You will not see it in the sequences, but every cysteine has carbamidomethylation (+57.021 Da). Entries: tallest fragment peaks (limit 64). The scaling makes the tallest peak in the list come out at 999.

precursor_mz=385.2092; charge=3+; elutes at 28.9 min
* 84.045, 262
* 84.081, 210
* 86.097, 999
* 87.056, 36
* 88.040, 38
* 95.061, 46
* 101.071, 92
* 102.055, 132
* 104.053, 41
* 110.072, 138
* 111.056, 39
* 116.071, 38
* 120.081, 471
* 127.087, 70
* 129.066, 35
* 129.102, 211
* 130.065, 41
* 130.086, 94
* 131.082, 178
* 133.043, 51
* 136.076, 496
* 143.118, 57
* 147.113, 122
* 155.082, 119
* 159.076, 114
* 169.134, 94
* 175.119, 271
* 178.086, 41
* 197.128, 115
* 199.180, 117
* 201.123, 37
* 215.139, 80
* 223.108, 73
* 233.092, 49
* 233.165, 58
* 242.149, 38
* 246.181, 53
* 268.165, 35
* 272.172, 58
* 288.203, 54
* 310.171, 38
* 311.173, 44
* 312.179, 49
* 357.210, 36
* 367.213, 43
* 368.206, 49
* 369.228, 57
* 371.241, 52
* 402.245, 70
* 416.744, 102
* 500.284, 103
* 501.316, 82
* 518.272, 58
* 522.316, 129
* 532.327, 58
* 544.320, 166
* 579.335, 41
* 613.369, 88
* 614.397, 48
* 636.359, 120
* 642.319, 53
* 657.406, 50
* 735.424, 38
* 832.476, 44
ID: YSAPVNPHLR, 0.99
Modified residues: none
Mass error: +1.5 ppm
Backbone bonds with an ion: 6 of 9
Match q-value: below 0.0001
From protein: MAM domain-containing glycosylphosphatidylinositol anchor protein 2 (MDGA2, Q7Z553)
Protein's organism: Homo sapiens
Identified fragments: 86.097: imm(L/I); 136.076: imm(Y); 175.119: y1; 110.072: imm(H); 522.316: y4; 636.359: y5; 416.744: y7++; 223.108: a2; 288.203: y2; 233.092: b2-H2O; 311.173: int(PVN); 832.476: y7; 735.424: y6; 310.171: y5-NH3++; 87.056: imm(N); 268.165: int(APV)

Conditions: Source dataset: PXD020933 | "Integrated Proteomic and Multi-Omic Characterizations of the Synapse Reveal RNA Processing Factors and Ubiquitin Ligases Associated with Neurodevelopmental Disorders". Species listed for the study: Homo sapiens and Mus musculus. Sample details: strain: hiPSC-derived induced neurons; material: induced neurons; time: 3 weeks; extract: postsynaptic density fraction. Protein digestion was performed with trypsin. Mass spectrometer: Q Exactive. Fragmentation method: HCD.